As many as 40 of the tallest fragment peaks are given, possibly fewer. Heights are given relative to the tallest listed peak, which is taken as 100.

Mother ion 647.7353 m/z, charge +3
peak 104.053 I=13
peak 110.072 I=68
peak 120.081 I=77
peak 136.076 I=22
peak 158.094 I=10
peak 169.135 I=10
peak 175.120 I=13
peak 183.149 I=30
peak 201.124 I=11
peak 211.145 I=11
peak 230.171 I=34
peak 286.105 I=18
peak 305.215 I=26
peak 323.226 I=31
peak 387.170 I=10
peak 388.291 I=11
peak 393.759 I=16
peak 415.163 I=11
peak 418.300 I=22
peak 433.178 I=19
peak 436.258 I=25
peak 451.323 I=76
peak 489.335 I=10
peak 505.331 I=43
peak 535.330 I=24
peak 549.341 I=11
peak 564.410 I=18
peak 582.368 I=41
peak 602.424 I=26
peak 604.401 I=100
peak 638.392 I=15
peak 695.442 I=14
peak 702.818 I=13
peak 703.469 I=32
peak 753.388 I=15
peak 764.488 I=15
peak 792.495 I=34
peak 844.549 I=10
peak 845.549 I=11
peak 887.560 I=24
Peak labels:
451.32,y1 +K(tmtpro)
582.37,y2 +M
695.44,y3 +L
792.50,y4 +P
505.33,b2 +(tmtpro)-TV
604.40,b3 +V
703.47,b4 +V
887.56,b6-H2O
104.05,imm(M)
305.22,tag ion
Ranking:
  (tmtpro)-TVVVTTIMPLMK(tmtpro) (almost certain)
Calculated mass: 1940.1700 Da; Intensity explained: 40%; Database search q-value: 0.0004; Protein match: Receptor ligand binding region domain-containing protein (Gria4, Q8C069); Organism: Mus musculus; Stretches of unproven order: T1-V2, T5-M8

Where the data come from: Sample species: Mus musculus. Sample details: material: medial prefrontal cortex. Digest: trypsin. Measured on Orbitrap Fusion Lumos.